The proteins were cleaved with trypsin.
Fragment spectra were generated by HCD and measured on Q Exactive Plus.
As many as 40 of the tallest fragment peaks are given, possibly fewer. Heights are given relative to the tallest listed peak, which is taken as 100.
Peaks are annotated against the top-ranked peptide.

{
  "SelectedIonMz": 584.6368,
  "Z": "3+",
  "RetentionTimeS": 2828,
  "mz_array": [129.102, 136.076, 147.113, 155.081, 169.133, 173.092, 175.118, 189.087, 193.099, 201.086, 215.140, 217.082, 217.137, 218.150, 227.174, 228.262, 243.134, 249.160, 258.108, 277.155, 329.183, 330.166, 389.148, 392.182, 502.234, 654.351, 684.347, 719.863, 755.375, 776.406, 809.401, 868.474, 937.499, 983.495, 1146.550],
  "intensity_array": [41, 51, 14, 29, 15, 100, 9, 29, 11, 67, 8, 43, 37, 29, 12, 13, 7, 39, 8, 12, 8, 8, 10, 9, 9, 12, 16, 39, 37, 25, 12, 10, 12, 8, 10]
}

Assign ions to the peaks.
m/z 147.113: y1
m/z 218.150: y2
m/z 809.401: y7
m/z 937.499: y8
m/z 654.351: y11^2
m/z 719.863: y12^2
m/z 776.406: y13^2
m/z 201.086: b2
m/z 129.102: y1-18
m/z 329.183: y3-18
m/z 330.166: y3-17
m/z 173.092: a2
m/z 215.140: int(EI-28)
m/z 243.134: int(EI)
m/z 258.108: int(EQ)
m/z 389.148: int(MEQ)
m/z 392.182: int(EVY)
m/z 502.234: int(IMEQ)
m/z 136.076: immonium Y

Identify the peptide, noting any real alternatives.
AEIMEQIKEVYAEAK, probability 0.99

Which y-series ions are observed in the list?
y1, y2, y7, y8, y11, y12 and y13.

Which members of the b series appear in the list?
b2.

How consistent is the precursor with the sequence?
Error +4.2 ppm vs. calculated m/z 584.6343.